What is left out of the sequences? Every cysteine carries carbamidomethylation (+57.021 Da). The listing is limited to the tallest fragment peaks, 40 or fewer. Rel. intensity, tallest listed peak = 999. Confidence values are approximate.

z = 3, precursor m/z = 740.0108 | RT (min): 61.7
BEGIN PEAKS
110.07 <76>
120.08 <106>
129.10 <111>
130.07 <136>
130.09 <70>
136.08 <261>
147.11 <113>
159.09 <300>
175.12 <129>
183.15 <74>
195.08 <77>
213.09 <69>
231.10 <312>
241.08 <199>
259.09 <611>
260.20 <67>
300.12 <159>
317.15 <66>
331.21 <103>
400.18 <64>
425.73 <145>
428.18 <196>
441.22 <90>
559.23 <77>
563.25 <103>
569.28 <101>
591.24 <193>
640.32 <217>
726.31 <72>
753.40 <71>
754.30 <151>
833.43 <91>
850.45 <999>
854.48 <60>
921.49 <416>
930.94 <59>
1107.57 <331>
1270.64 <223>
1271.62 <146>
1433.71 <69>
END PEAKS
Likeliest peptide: EEVPSDQYYWAPLAQHER (very strong)
Chemical formula: C100H140N26O32
Monoisotopic mass: 2217.0127 Da
Precursor mass error: -1.0 ppm
Taxon: Homo sapiens
Observed mass: 2217.011 Da
Order not shown by the fragments: P4-Q7, H16-E17
Marked peaks: y7+ 850.45, b2+ 259.09, y8+ 921.49, y9+ 1107.57, a2+ 231.10, immonium W 159.09, immonium Y 136.08, y10+ 1270.64, y5+ 640.32, b2-H2O+ 241.08, internal PSDQ 428.18, internal PSDQY 591.24, internal PSD 300.12, internal PSDQYY 754.30, y7++ 425.73, y1+ 175.12, y4+ 569.28, y7-NH3+ 833.43, y3+ 441.22, immonium H 110.07, y6+ 753.40, y11+ 1433.71, y15++ 930.94

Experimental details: The analysed material came from Homo sapiens. The sample: clinical group: histologically normal; time: adult; material: colon; extract: basic reversed-phase peptide fractionation; method: basic reversed-phase fractionation, LTQ Orbitrap Elite; fraction: 09. Fragmentation by HCD.